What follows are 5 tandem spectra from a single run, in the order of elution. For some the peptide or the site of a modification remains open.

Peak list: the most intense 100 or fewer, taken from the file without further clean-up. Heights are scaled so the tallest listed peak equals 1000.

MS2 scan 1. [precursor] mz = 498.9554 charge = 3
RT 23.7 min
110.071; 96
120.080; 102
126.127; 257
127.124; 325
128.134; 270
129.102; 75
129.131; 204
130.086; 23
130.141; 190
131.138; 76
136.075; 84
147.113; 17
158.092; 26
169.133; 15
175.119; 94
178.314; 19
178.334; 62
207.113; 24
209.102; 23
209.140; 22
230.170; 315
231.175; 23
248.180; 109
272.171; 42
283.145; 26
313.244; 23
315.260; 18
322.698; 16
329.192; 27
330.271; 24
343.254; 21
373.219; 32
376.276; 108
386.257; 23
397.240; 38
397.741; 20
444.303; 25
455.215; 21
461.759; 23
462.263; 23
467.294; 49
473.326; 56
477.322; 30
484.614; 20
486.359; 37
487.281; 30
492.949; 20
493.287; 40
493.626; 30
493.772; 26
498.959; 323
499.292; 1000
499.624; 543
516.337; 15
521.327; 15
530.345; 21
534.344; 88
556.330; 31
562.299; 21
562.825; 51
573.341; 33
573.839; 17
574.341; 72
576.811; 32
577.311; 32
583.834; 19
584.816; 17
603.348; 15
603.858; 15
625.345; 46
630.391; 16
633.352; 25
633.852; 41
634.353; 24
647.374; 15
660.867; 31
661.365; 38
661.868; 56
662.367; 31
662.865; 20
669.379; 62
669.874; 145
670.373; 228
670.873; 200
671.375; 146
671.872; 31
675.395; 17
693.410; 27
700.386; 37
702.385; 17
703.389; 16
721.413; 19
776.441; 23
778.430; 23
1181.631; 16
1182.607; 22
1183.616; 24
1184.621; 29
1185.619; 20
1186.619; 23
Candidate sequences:
1. (tmt)-ITEESK(tmt)SSR	possible
Neutral mass: 1493.844 Da
Fragment matches: 126.127 tag reporter | 127.124 tag reporter | 128.134 tag reporter | 129.131 tag reporter | 130.141 tag reporter | 131.138 tag reporter | 158.092 y1-NH3 | 175.119 y1 | 230.170 whole tag | 231.175 whole tag iso1 | 315.260 a1 | 343.254 b1 | 397.240 y5^2 | 397.741 y5^2 iso1 | 444.303 b2 | 461.759 y6^2 | 462.263 y6^2 iso1 | 492.949 precursor-H2O^3 | 493.287 precursor-NH3^3 | 573.341 b3 | 576.811 y8^2 | 577.311 y8^2 iso1 | 660.867 b8^2 | 661.365 b8^2 iso1 | 661.868 b8^2 iso2 | 662.367 b8^2 iso3 | 702.385 b4 | 776.441 y5-NH3

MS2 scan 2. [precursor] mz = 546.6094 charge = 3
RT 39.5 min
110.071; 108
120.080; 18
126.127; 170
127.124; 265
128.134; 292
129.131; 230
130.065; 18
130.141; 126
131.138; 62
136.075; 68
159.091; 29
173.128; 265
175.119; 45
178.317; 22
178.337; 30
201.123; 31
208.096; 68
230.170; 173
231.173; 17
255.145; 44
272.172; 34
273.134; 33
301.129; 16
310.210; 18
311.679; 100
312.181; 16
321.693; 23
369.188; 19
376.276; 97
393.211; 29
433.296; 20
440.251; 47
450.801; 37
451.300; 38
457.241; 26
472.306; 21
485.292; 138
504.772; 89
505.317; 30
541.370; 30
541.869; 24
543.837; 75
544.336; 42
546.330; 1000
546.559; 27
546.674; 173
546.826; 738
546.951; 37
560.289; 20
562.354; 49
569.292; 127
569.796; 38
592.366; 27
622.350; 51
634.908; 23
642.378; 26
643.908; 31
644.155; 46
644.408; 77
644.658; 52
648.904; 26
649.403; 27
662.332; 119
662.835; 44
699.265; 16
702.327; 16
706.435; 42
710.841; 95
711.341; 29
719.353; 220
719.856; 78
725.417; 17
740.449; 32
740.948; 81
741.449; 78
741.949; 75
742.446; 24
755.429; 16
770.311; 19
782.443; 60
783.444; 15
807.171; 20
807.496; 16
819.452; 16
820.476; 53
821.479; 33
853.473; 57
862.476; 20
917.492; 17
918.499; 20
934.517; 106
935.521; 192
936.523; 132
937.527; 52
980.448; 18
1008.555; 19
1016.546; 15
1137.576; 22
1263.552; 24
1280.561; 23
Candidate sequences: unassigned
Neutral mass: 1636.806 Da

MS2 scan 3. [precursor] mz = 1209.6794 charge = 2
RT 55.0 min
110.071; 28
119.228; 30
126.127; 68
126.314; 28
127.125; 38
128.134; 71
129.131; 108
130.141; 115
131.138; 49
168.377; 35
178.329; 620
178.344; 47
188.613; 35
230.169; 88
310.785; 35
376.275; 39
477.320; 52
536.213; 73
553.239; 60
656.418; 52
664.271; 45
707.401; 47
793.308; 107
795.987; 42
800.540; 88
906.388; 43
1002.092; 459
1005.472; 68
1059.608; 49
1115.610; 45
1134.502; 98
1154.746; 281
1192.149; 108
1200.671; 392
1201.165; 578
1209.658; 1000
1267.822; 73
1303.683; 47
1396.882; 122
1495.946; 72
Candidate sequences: unknown
Neutral mass: 2417.344 Da

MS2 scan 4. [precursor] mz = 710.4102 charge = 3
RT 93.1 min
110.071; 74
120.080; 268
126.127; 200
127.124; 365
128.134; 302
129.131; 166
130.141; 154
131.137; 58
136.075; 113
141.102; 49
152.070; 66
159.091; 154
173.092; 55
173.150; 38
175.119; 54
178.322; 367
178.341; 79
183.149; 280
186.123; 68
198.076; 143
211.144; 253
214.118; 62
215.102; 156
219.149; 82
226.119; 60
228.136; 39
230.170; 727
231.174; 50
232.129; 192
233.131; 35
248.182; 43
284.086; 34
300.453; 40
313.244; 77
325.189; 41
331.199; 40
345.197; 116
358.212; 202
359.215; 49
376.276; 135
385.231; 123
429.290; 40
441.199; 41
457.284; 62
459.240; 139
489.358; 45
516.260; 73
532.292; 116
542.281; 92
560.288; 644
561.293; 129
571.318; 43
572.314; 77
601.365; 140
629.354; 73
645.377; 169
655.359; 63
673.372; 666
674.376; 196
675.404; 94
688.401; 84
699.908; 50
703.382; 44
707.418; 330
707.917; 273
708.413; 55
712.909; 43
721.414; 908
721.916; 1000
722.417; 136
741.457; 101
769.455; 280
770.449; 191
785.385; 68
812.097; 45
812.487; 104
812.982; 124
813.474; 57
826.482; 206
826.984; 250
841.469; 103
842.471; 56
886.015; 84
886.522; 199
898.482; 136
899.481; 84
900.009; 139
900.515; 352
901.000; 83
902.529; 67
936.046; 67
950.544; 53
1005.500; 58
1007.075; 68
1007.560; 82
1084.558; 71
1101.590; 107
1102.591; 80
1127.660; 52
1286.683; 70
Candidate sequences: no confident match
Neutral mass: 2128.209 Da

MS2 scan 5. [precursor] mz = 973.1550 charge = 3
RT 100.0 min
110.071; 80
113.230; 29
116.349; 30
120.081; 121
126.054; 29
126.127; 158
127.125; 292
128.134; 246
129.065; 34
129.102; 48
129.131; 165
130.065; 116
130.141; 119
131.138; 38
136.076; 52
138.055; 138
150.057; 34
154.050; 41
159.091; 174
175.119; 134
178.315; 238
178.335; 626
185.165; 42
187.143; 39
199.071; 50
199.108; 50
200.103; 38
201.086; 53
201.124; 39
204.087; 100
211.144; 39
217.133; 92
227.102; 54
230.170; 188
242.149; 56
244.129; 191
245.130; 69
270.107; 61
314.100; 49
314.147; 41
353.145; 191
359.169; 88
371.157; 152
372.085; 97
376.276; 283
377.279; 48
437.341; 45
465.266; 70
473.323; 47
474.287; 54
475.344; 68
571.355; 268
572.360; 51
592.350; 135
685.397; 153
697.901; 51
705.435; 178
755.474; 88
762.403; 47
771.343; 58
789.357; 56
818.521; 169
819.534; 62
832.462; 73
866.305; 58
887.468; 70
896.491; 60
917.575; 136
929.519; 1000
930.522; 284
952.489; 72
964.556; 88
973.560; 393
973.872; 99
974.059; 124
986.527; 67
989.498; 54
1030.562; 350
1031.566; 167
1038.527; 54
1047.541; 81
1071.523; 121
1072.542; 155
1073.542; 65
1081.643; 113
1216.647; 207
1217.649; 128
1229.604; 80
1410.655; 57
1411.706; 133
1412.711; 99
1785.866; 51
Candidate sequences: unassigned
Neutral mass: 2916.443 Da

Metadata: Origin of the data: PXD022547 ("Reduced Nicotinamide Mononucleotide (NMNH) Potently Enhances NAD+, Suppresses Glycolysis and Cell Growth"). The specimen is from Homo sapiens. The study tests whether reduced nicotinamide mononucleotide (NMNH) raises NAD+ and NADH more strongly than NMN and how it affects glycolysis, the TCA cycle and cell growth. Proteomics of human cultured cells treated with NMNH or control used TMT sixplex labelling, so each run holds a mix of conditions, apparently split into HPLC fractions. Sample conditions: material: cultured cells. The enzyme used for digestion was trypsin. MS instrument: Orbitrap Fusion Lumos | fragmentation: HCD.